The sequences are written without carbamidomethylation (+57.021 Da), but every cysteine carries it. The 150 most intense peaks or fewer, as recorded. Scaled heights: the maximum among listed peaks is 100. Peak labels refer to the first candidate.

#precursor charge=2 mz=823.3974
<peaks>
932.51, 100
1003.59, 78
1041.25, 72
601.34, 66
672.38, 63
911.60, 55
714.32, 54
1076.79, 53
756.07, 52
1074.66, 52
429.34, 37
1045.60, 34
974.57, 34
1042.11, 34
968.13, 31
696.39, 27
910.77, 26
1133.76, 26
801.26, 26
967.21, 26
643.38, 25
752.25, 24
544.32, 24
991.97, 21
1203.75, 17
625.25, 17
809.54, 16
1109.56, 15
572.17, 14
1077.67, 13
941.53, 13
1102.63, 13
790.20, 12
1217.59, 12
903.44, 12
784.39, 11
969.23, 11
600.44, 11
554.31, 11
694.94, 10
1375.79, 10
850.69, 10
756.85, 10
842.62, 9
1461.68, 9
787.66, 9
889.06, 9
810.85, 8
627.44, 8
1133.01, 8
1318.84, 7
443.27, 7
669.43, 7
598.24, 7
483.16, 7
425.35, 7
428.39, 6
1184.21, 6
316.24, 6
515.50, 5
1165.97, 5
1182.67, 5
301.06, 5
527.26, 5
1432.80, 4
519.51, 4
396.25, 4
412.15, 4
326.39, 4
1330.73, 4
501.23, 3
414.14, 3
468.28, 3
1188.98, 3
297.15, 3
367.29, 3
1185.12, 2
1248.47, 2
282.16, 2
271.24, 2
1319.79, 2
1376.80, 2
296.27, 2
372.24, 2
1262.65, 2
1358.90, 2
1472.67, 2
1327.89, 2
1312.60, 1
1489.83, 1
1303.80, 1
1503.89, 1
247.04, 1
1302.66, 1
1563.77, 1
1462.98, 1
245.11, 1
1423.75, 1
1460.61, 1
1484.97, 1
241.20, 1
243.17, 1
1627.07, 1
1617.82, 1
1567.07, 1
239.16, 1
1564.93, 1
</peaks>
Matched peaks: 271.24: b4, 316.24: y2, 425.35: b6-H2O, 429.34: y3, 443.27: b6, 527.26: y4-NH3, 544.32: y4, 554.31: b7-H2O, 572.17: b7, 601.34: y5, 625.25: b8-H2O, 643.38: b8, 672.38: y6, 696.39: b9-H2O, 714.32: b9, 809.54: b10-H2O, 932.51: y8, 974.57: b11, 1003.59: y9, 1045.60: b12, 1074.66: y10, 1102.63: b13, 1203.75: y11, 1217.59: b14, 1318.84: y12, 1319.79: y12 13C, 1330.73: b15, 1375.79: y13, 1376.80: y13 13C, 1432.80: y14, 1461.68: b16
Top hit: AAAGGDEAAIFAGDLMR(+10.01), probability 99%
Formula: C63[13C]6H110N16[15N]4O24S | Calculated mass: 1644.7805 Da | Error: -0.2 ppm | Explained intensity: 51% | Cleavages seen: 13 of 16 | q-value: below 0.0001 | Source protein: Peptide chain release factor 1 (prfA, A6QIW2) | Residues: 116-132 | Taxon: Staphylococcus aureus

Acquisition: Species: Staphylococcus aureus subsp. aureus str. Newman. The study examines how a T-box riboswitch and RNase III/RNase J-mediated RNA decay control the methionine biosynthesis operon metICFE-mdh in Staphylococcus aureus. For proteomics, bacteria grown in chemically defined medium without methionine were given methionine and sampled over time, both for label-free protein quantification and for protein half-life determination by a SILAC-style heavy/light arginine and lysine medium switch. Recorded for this sample: strain: Newman; material: cells; medium: chemically defined medium without methionine; treatment: methionine addition after methionine deprivation; dose: 10 mM methionine. Peptides were produced with trypsin as the protease. Fragment masses are of low resolution, good to about 0.5 m/z.